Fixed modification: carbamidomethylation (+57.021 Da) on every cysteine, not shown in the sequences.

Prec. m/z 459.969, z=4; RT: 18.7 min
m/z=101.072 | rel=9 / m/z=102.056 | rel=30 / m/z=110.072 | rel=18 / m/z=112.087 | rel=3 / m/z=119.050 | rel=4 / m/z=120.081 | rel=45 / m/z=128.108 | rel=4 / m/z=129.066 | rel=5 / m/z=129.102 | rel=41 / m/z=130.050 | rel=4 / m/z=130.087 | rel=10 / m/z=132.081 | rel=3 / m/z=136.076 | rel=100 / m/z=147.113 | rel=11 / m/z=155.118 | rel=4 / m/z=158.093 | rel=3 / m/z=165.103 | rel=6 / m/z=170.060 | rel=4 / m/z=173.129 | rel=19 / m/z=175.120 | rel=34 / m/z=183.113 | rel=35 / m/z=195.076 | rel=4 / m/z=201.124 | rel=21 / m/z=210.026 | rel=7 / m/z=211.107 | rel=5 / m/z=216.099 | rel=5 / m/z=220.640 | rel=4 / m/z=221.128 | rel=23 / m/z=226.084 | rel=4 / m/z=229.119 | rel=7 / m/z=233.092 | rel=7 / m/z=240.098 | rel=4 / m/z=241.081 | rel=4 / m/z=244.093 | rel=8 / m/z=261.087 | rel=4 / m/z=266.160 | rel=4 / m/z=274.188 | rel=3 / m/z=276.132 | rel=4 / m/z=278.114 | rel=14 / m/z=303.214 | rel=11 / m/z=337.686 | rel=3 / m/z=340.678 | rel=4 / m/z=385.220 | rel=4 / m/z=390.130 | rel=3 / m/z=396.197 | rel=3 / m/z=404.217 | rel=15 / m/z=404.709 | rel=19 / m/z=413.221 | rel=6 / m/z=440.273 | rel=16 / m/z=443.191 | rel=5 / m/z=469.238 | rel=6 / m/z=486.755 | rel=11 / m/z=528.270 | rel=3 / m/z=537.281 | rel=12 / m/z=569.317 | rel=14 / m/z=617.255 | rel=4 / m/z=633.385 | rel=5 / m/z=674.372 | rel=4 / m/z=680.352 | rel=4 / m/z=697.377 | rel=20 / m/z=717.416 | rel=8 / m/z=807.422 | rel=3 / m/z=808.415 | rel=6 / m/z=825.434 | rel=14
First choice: EVYNEETFQQEHKR, probability 0.99
Formula: C79H117N23O28 | Intensity explained: 66% | Cleavages seen: 9 of 13 | Taxon: Homo sapiens | Neutral mass: 1835.847 Da
Assignments:
m/z 136.076: imm(Y)
m/z 120.081: imm(F)
m/z 175.120: y1
m/z 102.056: a1
m/z 201.124: a2
m/z 697.377: y5
m/z 404.709: y6-NH3++
m/z 110.072: imm(H)
m/z 440.273: y3
m/z 404.217: y6-H2O++
m/z 825.434: y6
m/z 569.317: y4
m/z 278.114: int. YN
m/z 537.281: y8++
m/z 303.214: y2
m/z 486.755: y7++
m/z 101.072: imm(Q)
m/z 244.093: int. NE
m/z 229.119: b2
m/z 808.415: y6-NH3
m/z 413.221: y6++
m/z 211.107: b2-H2O
m/z 216.099: int. NE-CO
m/z 220.640: y3++
m/z 226.084: int. NE-H2O
m/z 617.255: b5-H2O
m/z 680.352: y5-NH3
m/z 340.678: y5-NH3++
m/z 266.160: int. HK
m/z 528.270: y8-H2O++
m/z 158.093: y1-NH3
m/z 112.087: imm(R-NH3)
m/z 807.422: y6-H2O

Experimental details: Species sampled: Homo sapiens. Sample details: material: ejaculated spermatozoa. Digestion of the proteins employed trypsin. Acquired with HCD fragmentation.